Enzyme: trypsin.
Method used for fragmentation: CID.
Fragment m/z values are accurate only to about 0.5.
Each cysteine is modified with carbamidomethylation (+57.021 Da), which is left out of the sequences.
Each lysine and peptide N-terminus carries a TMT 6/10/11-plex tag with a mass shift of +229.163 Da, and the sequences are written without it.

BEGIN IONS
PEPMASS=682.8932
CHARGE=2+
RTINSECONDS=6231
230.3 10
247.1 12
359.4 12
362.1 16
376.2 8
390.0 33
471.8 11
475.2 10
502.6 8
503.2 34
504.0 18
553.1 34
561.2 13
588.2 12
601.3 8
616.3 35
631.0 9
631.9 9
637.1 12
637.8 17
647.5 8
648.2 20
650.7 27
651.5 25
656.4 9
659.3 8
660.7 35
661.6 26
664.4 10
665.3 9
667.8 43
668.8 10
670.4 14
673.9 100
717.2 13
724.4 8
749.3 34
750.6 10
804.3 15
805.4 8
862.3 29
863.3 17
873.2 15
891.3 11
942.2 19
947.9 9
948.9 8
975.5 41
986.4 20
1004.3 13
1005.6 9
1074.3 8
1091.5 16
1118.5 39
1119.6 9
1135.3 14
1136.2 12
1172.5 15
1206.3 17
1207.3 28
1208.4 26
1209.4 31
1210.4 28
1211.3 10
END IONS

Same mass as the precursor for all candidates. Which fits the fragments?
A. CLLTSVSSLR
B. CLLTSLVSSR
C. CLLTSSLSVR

C. In terms of matched b and y ions, the counts are 10 for A, 10 for B and 13 for C.

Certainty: very strong
Ions assigned: 362.1 (a(1)), 390.0 (b(1)), 475.2 (a(2)), 503.2 (b(2)), 561.2 (y(5)), 588.2 (a(3)), 616.3 (b(3)), 648.2 (y(6)), 673.9 (parent-H2O²⁺), 717.2 (b(4)), 749.3 (y(7)), 804.3 (b(5)), 805.4 (b(5) 13C), 862.3 (y(8)), 863.3 (y(8) 13C), 891.3 (b(6)), 975.5 (y(9)), 986.4 (b(7)-H2O), 1004.3 (b(7)), 1074.3 (b(8)-NH3), 1091.5 (b(8)), 1172.5 (b(9)-H2O)